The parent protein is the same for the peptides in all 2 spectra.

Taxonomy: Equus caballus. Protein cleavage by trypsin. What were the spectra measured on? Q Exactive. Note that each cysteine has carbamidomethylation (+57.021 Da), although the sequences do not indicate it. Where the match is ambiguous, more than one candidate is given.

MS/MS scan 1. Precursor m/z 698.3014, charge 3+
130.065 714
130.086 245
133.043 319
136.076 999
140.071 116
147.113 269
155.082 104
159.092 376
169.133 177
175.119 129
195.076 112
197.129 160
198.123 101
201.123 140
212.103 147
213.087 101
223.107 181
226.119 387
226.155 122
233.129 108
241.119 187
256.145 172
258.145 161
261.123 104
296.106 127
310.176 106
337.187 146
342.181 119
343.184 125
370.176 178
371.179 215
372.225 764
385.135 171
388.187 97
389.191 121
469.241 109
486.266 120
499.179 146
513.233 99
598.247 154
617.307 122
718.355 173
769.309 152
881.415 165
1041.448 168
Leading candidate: NPDGDVNGPWCYTMNPQK
Conf.: very high, 99%
Fragment assignments: y1-NH3 (130.086), imm. C(cam) (133.043), imm. Y (136.076), y1 (147.113), internal GP (155.082), imm. W (159.092), b2-NH3 (195.076), internal PQ-CO (198.123), b2 (212.103), internal PD (213.087), internal PQ (226.119), y2-NH3 (258.145), y3 (372.225), internal PDGD (385.135), y4-NH3 (469.241), y4 (486.266), b5 (499.179), b6 (598.247), y5 (617.307), y6 (718.355), b8 (769.309), y7 (881.415), y8 (1041.448)

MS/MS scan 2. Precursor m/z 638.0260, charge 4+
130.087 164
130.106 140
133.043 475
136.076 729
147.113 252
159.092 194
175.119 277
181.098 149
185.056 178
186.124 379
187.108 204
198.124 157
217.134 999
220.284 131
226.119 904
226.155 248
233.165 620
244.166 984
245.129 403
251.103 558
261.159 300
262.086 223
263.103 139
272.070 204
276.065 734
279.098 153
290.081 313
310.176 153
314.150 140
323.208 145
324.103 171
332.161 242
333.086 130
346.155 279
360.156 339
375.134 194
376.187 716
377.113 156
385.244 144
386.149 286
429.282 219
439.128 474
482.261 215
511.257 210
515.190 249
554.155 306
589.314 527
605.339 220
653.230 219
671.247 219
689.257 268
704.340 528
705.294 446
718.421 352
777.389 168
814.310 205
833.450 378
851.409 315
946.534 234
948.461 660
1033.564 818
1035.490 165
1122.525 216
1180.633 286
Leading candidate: LFDYCDVPQCESSPFDCGKPK
Conf.: very high, 99%
Fragment assignments: y1-NH3 (130.087), imm. C(cam) (133.043), imm. Y (136.076), y1 (147.113), y2-H2O (226.155), a2 (233.165), y2 (244.166), b2 (261.159), internal SPF-H2O (314.150), internal SPF (332.161), internal DCG (333.086), internal CGK (346.155), internal PFD (360.156), internal CDV (375.134), b3 (376.187), internal CES (377.113), internal PQC (386.149), y4 (429.282), internal DYC (439.128), internal PQCE (515.190), internal DYCD (554.155), y5 (589.314), internal PQCESS (689.257), y6 (704.340), b6 (814.310), y7 (851.409), y8 (948.461), y9 (1035.490), y10 (1122.525)

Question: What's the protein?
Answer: Plasminogen (PLG, P80010).

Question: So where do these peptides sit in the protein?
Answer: NPDGDVNGPWCYTMNPQK (61-78), LFDYCDVPQCESSPFDCGKPK (79-99).

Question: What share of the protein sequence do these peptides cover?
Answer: Residue count: 39 covered of 338 total (12%).